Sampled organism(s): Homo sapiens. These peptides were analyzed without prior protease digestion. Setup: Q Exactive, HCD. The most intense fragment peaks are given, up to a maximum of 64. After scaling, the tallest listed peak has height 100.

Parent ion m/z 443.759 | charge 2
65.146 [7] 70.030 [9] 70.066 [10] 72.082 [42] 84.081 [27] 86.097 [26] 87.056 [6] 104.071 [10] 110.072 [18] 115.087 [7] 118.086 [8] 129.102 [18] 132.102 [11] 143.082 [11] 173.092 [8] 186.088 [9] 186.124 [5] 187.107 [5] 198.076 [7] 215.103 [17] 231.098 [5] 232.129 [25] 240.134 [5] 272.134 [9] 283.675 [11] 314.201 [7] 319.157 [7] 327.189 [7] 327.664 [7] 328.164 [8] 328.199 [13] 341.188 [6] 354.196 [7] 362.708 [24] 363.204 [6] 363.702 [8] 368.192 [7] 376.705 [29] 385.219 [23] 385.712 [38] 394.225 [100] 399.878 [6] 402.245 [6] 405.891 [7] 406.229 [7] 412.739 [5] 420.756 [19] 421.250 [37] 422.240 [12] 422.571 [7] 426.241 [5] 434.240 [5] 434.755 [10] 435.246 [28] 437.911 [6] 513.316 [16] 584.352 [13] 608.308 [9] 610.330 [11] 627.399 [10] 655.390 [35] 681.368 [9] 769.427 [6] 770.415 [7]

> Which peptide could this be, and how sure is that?
RDIKAANV (confident)

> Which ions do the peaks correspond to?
{"118.086": "y1", "232.129": "y2", "272.134": "b2", "385.219": "b3", "513.316": "b4", "584.352": "b5", "655.390": "b6", "328.199": "b6(2+)", "769.427": "b7", "215.103": "y2-NH3", "368.192": "b3-NH3", "283.675": "b5-H2O(2+)", "376.705": "b7-NH3(2+)", "627.399": "a6", "434.755": "prec-H2O(2+)", "435.246": "prec-NH3(2+)", "72.082": "immonium V", "84.081": "immonium K-NH3", "86.097": "immonium L/I", "87.056": "immonium N"}

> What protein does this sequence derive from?
Serine/threonine-protein kinase 24 (STK24, Q9Y6E0), residues 155 to 162; the same sequence is also encoded elsewhere (other genes: 2).